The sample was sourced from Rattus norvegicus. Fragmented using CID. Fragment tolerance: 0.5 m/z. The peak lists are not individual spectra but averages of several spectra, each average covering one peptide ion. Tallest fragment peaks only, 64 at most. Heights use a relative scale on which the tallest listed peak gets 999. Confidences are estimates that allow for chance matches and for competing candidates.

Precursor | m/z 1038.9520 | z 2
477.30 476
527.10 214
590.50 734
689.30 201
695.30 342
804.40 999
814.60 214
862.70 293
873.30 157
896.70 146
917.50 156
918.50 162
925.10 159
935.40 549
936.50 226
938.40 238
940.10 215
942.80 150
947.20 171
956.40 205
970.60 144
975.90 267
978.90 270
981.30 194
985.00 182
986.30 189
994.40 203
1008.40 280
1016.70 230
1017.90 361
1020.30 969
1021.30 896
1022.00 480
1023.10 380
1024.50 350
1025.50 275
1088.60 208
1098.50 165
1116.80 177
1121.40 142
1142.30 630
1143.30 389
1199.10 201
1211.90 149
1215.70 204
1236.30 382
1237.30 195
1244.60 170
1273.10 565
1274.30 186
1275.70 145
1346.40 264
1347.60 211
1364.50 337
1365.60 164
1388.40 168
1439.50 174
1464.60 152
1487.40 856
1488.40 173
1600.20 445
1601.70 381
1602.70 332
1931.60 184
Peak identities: y5+ 477.30; y7+ +VL 689.30; y8+ +D 804.40; y9+ +M 935.40; y10+ +W 1121.40; y11+ +D 1236.30; y12+ +Q 1364.50; b5+ 527.10; b9+ 956.40; b10+ +W 1142.30; b12+ +MD 1388.40; b13+ +V 1487.40; y12-H2O+ 1346.40; b7-H2O+ 695.30; y16-H2O++ or y9-H2O+ 917.50; y9+ 13C 936.50; b10+ 13C 1143.30; y11+ 13C 1237.30; y12-H2O+ 13C 1347.60; y12+ 13C 1365.60; b13+ 13C 1488.40
Leading candidate: E[-18.0106]GGWDSVQDWMDVLSGGEK
Confidence: very strong
Modifications: cyclisation to pyroglutamate on E1; Calculated mass: 2075.8895 Da; Order not fixed by the main ion series: E1-D5, S6-V7, S15-K19